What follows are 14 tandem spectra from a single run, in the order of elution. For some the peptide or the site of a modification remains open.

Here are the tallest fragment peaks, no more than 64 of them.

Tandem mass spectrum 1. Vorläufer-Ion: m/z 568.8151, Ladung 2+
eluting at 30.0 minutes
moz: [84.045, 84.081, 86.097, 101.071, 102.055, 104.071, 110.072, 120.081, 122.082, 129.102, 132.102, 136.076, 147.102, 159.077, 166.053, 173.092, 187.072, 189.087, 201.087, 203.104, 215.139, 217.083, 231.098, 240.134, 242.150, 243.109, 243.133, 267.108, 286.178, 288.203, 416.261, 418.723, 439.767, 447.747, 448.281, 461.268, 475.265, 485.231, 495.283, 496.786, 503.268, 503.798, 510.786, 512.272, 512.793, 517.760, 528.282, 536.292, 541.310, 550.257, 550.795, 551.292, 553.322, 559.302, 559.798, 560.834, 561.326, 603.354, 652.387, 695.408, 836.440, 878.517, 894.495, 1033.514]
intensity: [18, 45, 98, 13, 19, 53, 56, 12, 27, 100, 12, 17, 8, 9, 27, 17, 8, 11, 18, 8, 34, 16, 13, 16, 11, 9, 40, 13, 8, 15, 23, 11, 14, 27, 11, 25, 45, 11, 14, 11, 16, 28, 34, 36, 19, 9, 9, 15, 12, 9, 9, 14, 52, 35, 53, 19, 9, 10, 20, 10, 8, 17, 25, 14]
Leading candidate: LENQVHQRI
Probability correct: 0.98
Fragment annotation: {"Imm-E-H2O": 84.05, "Imm-L/I": 86.10, "Imm-Q": 101.07, "Imm-E": 102.06, "Imm-H": 110.07, "y1": 132.10, "a2": 215.14, "b2": 243.13, "y2": 288.20, "y3": 416.26, "y7(2+)": 447.75, "b4": 485.23, "b8(2+)": 503.27, "y8(2+)": 512.27, "y4-NH3": 536.29, "y4": 553.32, "precursor-H2O(2+)": 559.80, "y5": 652.39, "y7": 894.50}

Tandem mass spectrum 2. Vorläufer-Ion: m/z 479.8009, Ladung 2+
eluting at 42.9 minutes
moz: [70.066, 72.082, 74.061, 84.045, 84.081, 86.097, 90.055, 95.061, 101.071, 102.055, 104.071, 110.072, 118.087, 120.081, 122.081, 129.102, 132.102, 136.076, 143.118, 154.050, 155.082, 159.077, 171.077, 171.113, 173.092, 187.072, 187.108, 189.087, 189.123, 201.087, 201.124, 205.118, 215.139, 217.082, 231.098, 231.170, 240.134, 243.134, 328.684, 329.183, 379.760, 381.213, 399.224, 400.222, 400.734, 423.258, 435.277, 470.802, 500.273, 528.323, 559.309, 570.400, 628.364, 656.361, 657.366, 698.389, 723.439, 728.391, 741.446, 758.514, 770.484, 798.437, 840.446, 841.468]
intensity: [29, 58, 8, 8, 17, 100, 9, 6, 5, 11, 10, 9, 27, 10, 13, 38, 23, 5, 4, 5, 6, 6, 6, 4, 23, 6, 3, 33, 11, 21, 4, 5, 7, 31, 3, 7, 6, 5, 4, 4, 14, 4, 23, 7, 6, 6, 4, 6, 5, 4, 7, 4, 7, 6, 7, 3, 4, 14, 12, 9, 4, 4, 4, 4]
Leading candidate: no confident match
Part of the spectrum fits: SELKTPPSV, 2+, precursor 479.27. Ions: y1 118.09, y2 205.12, b2 217.08, y4 399.22, y5 500.27, b5 559.31, y6 628.36, b6 656.36, y7 741.45, b8 840.45

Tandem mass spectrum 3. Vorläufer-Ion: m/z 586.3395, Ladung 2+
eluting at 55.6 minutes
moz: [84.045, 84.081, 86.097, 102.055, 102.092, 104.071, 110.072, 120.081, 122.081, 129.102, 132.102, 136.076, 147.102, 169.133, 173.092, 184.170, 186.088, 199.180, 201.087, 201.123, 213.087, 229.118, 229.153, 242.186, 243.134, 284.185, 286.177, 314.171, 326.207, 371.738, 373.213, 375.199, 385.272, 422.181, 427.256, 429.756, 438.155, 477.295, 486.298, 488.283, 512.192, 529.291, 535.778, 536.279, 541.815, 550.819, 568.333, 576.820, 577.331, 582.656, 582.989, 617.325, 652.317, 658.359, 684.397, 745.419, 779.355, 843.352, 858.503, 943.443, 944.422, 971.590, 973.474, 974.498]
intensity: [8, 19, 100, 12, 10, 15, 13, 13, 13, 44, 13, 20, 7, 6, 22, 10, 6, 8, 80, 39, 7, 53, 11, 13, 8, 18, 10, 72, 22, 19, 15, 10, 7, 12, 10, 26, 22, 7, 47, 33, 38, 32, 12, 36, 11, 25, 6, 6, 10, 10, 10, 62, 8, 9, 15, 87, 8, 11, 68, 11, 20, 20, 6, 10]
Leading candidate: AEILKEIREA
Probability correct: 0.99
Fragment annotation: {"Imm-E-H2O": 84.05, "Imm-K-NH3": 84.08, "Imm-L/I": 86.10, "Imm-E": 102.06, "a2": 173.09, "b2": 201.09, "int(LK)": 242.19, "int(EI)": 243.13, "a3": 286.18, "b3": 314.17, "y6(2+)": 373.21, "y3": 375.20, "b4": 427.26, "y7(2+)": 429.76, "b8(2+)": 477.30, "y8(2+)": 486.30, "y4": 488.28, "b9(2+)": 541.82, "y9(2+)": 550.82, "precursor-H2O(2+)": 577.33, "y5": 617.33, "b6": 684.40, "y6": 745.42, "y7": 858.50, "y8": 971.59}

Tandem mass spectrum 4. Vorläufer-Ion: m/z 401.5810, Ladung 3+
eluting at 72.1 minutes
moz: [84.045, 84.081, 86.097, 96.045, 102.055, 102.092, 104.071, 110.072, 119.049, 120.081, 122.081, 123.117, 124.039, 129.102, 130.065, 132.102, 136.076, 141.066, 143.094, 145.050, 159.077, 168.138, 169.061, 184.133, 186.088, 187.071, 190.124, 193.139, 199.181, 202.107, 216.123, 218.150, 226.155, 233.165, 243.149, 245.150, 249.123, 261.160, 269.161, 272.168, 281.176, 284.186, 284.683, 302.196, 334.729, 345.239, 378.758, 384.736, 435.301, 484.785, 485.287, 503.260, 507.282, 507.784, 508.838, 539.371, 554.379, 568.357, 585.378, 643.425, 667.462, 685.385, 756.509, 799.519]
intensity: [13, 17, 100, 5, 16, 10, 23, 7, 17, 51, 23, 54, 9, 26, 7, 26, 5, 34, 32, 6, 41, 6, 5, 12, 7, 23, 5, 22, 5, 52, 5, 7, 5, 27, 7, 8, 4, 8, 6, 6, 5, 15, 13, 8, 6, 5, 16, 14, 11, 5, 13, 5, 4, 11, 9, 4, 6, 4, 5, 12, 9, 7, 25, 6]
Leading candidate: GEFIIGRVIKA
Probability correct: 0.95
Fragment annotation: {"Imm-E-H2O": 84.05, "Imm-K-NH3": 84.08, "Imm-L/I": 86.10, "Imm-E": 102.06, "Imm-F": 120.08, "a2": 159.08, "b2-H2O": 169.06, "b2": 187.07, "y2": 218.15, "y7(2+)": 378.76, "y8(2+)": 435.30, "b9-NH3(2+)": 484.79, "y9(2+)": 508.84, "y6": 643.43, "y7": 756.51}

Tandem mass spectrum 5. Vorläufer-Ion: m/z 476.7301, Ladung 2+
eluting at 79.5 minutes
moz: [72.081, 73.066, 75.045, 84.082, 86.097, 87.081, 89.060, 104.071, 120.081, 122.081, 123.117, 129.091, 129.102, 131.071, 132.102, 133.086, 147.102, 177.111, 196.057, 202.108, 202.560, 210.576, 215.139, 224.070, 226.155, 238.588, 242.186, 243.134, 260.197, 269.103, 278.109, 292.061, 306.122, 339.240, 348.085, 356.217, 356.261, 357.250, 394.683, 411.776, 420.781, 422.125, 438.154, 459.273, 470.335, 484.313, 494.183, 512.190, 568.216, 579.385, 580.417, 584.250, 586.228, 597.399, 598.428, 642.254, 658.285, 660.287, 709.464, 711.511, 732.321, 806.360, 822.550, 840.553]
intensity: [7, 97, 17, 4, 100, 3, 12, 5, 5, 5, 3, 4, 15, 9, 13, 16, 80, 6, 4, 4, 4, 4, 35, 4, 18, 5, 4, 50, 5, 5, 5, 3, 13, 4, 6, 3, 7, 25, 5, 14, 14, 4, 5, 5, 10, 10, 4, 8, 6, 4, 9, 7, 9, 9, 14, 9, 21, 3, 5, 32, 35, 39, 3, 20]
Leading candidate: not identified
Part of the spectrum fits: IEIKLPKL, 2+, precursor 477.32. Ions: y1 132.10, b2 243.13, y2 260.20, b3 356.22, y3 357.25, y4 470.34, b4 484.31, b5 597.40, y5 598.43, y6 711.51, b7 822.55, y7 840.55

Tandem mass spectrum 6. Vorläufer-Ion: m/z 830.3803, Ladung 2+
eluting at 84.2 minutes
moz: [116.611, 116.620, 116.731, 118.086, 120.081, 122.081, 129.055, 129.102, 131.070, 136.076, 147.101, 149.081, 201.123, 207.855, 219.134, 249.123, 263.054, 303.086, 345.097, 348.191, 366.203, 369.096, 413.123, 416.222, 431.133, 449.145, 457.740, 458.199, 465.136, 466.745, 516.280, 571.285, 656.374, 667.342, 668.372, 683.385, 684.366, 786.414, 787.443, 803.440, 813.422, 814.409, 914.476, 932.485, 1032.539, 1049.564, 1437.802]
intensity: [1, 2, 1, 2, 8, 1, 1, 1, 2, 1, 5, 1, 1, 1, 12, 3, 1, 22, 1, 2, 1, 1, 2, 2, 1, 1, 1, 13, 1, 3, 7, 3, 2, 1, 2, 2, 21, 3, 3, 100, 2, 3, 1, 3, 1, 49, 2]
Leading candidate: no confident match

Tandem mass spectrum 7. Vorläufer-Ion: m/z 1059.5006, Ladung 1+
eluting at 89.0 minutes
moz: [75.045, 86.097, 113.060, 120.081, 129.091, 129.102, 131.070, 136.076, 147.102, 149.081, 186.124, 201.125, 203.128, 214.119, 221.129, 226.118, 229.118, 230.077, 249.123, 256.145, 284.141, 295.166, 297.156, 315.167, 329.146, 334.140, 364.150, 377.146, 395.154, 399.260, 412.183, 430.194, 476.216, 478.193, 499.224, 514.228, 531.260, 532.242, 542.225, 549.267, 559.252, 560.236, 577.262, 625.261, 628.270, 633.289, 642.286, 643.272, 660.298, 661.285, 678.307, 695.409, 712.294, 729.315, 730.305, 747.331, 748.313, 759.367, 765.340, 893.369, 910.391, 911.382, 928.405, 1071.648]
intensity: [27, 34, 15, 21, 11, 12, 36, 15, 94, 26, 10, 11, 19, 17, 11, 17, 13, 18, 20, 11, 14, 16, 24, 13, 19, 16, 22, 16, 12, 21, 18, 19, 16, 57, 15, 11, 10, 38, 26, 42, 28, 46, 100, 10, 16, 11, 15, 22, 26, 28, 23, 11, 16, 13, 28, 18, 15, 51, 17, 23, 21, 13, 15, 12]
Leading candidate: TFDNVTSYL
Probability correct: 0.98
Fragment annotation: {"Imm-L/I": 86.10, "Imm-F": 120.08, "Imm-Y": 136.08, "a2": 221.13, "b2": 249.12, "y2": 295.17, "int(NVT-H2O)": 297.16, "int(NVT)": 315.17, "int(DNV)": 329.15, "b3": 364.15, "int(FDN)": 377.15, "int(DNVT)": 430.19, "int(FDNV)": 476.22, "b4": 478.19, "a5": 549.27, "b5-H2O": 559.25, "b5-NH3": 560.24, "b5": 577.26, "b6-H2O": 660.30, "b6-NH3": 661.29, "b6": 678.31, "b7-H2O": 747.33, "b7-NH3": 748.31, "b7": 765.34, "b8-H2O": 910.39, "b8-NH3": 911.38, "b8": 928.41}

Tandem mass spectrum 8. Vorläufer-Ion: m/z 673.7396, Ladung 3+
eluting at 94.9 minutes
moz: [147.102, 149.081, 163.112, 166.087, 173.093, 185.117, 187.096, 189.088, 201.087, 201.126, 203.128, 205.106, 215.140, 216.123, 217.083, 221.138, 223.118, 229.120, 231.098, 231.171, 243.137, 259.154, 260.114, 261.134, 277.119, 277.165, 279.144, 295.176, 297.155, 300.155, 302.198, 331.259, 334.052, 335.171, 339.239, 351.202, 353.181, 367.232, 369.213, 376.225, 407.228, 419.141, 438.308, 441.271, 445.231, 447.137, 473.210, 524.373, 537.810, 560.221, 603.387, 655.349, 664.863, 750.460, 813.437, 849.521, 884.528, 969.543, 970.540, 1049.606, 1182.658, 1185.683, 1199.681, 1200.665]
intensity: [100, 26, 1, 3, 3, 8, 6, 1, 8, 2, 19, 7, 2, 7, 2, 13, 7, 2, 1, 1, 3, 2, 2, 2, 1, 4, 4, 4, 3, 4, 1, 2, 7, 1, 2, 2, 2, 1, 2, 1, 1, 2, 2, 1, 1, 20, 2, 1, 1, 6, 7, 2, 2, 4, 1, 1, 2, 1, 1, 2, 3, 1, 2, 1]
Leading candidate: no confident match

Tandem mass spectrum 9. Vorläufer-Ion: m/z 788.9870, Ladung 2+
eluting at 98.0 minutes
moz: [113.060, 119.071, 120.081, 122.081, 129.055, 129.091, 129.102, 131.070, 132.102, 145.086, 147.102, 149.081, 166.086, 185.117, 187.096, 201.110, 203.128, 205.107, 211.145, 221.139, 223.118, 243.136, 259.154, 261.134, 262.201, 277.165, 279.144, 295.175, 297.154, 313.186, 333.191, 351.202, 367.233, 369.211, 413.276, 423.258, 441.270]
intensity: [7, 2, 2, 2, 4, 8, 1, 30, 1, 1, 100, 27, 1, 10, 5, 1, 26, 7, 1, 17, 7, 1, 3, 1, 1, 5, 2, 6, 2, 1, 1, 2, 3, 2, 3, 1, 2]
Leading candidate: no reliable match

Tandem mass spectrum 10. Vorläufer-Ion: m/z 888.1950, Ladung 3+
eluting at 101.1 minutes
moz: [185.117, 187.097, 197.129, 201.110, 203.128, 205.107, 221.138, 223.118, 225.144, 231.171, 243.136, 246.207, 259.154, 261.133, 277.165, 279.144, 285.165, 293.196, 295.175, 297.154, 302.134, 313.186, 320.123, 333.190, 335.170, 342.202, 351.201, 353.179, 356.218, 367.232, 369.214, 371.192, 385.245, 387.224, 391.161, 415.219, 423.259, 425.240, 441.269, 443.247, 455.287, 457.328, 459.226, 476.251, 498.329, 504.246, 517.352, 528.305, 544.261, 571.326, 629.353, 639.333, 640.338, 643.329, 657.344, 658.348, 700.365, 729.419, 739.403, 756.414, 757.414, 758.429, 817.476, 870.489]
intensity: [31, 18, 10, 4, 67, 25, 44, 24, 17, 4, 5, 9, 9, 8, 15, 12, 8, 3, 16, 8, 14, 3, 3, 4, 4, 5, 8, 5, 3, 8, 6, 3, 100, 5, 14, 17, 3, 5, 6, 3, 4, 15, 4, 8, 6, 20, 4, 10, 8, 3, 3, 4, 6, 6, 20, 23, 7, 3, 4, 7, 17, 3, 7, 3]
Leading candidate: unassigned

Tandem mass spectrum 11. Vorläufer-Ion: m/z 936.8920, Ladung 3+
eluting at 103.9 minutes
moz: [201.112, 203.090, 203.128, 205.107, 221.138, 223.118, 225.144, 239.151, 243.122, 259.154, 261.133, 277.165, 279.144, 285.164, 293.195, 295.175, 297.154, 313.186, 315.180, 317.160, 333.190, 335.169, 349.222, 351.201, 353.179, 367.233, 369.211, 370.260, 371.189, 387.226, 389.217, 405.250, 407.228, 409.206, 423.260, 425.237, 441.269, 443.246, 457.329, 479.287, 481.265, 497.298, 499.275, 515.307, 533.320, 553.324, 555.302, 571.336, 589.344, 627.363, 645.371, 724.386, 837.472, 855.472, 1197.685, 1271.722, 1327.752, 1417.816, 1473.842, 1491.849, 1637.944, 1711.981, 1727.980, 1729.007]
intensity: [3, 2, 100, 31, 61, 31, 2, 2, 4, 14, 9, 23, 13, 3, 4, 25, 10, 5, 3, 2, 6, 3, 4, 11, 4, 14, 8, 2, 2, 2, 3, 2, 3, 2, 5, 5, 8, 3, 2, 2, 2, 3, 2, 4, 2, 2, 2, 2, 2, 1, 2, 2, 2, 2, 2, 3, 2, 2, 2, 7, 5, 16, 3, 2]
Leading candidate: unknown

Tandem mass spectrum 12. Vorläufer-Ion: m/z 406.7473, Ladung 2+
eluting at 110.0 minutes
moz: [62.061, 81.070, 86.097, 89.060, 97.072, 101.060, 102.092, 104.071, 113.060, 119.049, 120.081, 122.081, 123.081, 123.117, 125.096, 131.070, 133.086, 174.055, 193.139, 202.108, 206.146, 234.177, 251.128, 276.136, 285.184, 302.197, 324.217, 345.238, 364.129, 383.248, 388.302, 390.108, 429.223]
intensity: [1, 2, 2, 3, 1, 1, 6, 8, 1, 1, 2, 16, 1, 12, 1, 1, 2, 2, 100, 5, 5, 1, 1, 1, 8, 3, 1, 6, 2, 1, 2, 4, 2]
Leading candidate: unidentified

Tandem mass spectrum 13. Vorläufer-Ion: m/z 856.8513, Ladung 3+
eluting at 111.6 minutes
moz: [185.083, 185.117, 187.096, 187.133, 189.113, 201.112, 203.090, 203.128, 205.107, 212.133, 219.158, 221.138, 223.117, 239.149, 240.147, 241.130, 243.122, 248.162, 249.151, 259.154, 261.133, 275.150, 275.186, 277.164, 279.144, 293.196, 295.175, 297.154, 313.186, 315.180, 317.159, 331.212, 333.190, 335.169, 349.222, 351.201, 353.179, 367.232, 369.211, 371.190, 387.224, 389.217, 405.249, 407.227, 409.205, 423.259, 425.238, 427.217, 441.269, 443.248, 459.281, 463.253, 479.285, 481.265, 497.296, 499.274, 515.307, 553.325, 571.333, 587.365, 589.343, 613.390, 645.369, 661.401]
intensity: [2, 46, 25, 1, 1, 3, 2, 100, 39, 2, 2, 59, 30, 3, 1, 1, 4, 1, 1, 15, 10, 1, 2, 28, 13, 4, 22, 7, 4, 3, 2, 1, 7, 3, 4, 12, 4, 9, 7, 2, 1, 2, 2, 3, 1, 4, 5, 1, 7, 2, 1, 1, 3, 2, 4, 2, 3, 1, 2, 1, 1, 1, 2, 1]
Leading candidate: unassigned

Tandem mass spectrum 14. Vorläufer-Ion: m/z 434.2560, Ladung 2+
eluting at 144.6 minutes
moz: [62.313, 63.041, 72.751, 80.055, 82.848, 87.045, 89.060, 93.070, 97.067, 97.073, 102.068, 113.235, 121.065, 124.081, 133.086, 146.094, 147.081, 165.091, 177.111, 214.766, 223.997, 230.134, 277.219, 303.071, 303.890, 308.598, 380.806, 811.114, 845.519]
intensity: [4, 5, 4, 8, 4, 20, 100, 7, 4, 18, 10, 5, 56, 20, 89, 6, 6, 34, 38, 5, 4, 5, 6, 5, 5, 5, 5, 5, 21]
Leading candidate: no peptide assigned

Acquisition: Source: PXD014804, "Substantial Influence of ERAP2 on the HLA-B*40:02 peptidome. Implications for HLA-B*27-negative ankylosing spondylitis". The sample was taken from Homo sapiens. Sample details: strain: HMy2.C1R transfected with HLA-B*40:02; material: B lymphoblastoid cells; extract: HLA class I-bound peptides (W6/32 immunoaffinity, acid elution). Sample preparation did not include digestion with a protease. Spectra from Q Exactive, fragmentation method HCD.